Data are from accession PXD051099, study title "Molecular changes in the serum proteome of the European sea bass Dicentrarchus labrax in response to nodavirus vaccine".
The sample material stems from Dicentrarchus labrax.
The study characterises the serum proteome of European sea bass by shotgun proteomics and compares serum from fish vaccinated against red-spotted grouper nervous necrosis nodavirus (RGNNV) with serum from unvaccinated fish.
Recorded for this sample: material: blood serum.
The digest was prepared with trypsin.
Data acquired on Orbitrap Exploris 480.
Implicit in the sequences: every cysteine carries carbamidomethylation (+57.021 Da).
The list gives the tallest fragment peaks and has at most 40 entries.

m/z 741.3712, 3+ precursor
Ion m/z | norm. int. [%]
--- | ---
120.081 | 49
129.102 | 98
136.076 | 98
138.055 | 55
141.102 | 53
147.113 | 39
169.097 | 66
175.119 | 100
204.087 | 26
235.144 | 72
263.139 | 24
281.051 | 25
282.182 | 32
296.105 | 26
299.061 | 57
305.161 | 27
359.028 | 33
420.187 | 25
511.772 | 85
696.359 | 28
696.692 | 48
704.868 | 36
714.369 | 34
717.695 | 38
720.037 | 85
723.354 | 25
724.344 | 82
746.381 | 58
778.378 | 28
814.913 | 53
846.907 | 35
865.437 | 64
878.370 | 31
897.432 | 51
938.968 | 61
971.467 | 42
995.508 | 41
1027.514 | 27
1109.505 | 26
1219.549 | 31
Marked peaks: 175.119 [y1 +R] | 511.772 [y9(2+)] | 704.868 [y13(2+)] | 778.378 [y14(2+) +M[Oxidation]] | 846.907 [y15(2+) +H] | 897.432 [y16(2+) +T] | 1027.514 [y18(2+) +LF] | 717.695 [y19(3+) +P] | 169.097 [b2 +AP] | 282.182 [b3 +L] | 696.359 [y13-17(2+)] | 746.381 [y14-64(2+)] | 814.913 [y15-64(2+)] | 865.437 [y16-64(2+)] | 995.508 [y18-64(2+)] | 141.102 [a2] | 720.037 [parent-64(3+)] | 120.081 [immonium F] | 136.076 [immonium Y]
Rank 1: APLFTHM[Oxidation]AVTDGDRYIVSGR, 0.90
Chemical formula: C97H152N28O30S
Calculated monoisotopic mass: 2221.0950 Da
Precursor mass error: -1.4 ppm
Intensity explained: 54%
Cleavages seen: 9 of 19
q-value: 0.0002
From protein: A disintegrin and metalloproteinase with thrombospondin motifs 13 (adamts13, A0A8C4IU10)
Protein positions: 567-586
Precursor neutral mass: 2221.092 Da